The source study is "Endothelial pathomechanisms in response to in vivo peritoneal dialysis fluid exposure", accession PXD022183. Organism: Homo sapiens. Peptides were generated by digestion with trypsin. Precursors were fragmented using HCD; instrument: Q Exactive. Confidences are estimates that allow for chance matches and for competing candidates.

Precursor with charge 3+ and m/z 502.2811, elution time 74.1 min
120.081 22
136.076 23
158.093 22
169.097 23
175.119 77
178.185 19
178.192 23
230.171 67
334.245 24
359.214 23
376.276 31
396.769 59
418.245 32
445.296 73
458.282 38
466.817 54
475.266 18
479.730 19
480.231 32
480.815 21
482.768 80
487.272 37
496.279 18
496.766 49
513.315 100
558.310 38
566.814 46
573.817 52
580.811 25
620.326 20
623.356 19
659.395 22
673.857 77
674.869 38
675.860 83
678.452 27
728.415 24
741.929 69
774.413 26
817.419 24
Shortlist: {"[TMT6plex]-EQALGLEPALGR with a sodium ion in place of a proton (+21.982 Da); the site is not settled": "90%"}
Protein: Hormone-sensitive lipase (LIPE, Q05469) | Location: 343-354 | Organism: Homo sapiens | Observed mass: 1503.821 Da
Peak assignments: {"y(1)-17": 158.093, "y(1)": 175.119, "cleaved tag": 230.171, "b(1)": 359.214, "b(2)": 487.272, "precursor-18^3": 496.279, "y(5)": 513.315, "b(3)": 558.310, "y(11)^2": 573.817, "b(5)": 728.415, "y(8)-17": 817.419}